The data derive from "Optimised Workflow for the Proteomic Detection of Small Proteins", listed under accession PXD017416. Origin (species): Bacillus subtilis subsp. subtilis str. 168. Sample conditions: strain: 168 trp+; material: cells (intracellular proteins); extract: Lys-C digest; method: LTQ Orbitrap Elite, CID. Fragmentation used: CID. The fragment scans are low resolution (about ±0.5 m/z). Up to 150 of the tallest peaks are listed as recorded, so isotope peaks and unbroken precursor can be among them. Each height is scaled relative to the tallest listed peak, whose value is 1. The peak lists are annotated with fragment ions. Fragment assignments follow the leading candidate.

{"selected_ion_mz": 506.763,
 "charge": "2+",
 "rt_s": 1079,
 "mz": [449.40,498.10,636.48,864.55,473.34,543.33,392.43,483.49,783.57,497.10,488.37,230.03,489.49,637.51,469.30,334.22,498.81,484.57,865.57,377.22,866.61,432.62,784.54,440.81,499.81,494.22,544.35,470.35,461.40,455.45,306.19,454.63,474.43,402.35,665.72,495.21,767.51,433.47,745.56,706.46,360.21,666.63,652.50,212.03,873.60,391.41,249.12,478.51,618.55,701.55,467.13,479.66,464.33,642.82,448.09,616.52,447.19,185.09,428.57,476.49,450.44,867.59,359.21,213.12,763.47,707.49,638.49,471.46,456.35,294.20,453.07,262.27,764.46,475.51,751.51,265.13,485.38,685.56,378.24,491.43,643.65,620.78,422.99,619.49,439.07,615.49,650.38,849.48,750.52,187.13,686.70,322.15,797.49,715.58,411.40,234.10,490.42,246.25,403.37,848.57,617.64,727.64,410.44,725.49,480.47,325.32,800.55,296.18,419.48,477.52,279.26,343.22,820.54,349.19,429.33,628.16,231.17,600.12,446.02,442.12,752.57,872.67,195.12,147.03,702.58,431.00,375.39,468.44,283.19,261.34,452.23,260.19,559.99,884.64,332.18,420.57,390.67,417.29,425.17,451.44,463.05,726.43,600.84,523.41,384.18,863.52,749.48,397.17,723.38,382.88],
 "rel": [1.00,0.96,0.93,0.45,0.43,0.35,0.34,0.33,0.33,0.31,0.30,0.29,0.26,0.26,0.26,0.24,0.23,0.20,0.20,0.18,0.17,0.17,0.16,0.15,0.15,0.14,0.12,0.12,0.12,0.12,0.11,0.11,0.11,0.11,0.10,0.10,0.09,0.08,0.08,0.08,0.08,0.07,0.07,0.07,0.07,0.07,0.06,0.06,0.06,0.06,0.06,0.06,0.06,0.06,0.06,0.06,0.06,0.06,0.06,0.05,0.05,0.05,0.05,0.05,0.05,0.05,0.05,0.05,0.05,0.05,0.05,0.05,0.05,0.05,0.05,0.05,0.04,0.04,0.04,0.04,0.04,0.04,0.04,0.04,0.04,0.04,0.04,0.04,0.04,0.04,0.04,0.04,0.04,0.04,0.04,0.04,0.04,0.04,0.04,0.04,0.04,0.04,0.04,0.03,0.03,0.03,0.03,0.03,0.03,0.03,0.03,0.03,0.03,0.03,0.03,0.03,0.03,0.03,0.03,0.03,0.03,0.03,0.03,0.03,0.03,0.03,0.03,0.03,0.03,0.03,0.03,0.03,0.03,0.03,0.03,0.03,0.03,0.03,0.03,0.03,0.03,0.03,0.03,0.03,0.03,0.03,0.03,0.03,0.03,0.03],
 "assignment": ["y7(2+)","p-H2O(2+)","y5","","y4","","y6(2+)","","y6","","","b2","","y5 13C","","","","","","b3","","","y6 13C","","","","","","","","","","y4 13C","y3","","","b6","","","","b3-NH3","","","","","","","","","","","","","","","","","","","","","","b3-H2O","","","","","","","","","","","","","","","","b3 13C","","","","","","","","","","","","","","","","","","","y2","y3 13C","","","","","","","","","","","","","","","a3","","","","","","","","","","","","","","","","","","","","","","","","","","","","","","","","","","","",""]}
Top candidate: DNFYARVK (0.99)
Monoisotopic mass: 1011.5138 Da
Intensity explained: 37%
Bonds covered: 6 of 7
From protein: Oligopeptidase PepF (pepF, O31605)
Location: 309-316
Precursor neutral mass: 1011.511 Da
Order not shown by the fragments: V7-K8